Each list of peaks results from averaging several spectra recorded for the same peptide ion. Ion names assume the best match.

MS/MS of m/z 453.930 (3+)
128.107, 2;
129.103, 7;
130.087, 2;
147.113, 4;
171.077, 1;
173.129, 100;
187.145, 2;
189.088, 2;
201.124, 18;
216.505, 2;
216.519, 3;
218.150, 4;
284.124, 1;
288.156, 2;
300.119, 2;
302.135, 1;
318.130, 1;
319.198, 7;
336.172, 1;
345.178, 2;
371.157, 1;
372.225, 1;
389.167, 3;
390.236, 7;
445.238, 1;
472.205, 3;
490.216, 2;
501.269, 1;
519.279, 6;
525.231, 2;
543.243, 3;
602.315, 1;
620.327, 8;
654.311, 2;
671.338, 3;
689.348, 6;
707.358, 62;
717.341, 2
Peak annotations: y1-H2O at 129.103, y1 at 147.113, y1-NH3 at 130.087
Likeliest peptide: KTLAQAATHYKK, probability 0.60

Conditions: The sample was sourced from Escherichia coli. Fragmentation | HCD.